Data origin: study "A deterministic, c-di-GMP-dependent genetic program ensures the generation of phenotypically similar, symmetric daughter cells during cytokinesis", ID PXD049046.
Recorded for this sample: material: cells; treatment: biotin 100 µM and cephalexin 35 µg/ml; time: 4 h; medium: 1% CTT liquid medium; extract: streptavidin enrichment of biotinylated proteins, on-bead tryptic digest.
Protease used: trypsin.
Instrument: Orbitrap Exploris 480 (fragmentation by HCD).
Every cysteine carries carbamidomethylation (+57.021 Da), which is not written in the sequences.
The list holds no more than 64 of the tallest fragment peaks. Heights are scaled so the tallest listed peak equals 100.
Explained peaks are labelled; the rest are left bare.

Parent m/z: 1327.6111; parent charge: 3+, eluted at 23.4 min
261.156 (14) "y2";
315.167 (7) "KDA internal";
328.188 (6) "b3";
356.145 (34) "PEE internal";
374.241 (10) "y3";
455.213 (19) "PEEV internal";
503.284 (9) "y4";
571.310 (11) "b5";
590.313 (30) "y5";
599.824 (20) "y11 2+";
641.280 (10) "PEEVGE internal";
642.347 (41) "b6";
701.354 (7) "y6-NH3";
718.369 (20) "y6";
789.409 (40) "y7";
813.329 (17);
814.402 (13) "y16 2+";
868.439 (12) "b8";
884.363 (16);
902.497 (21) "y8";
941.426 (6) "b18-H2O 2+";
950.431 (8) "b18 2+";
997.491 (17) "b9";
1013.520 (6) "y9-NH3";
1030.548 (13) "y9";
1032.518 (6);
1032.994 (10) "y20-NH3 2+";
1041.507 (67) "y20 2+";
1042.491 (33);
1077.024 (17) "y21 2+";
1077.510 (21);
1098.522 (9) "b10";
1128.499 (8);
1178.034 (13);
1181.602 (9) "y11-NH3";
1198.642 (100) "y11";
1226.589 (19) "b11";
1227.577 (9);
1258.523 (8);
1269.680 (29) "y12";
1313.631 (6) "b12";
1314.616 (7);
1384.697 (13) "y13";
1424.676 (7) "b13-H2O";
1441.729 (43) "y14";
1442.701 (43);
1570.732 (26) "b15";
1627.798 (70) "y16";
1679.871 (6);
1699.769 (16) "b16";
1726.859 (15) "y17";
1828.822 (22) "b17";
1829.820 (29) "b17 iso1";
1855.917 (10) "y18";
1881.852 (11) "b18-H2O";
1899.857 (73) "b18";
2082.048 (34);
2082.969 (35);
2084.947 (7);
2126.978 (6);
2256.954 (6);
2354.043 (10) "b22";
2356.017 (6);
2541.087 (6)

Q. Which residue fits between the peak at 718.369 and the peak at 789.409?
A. Spacing 71.040 -> alanine (A), residue mass 71.037.

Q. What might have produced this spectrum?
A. DVIKDAPEETQSEGAEEAPEEVGEGDAPAQLAQSELNK
Certainty: 99%
Alternatives: none in contention

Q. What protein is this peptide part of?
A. RNA polymerase sigma factor RpoD (rpoD, P17531), residues 261 to 298.

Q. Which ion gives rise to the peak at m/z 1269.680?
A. The peak at m/z 1269.680 belongs to y12, i.e. the last 12 residues (APAQLAQSELNK), charge 1+.

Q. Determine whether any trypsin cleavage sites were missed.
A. Missed cleavages: 1; C-terminal to K4.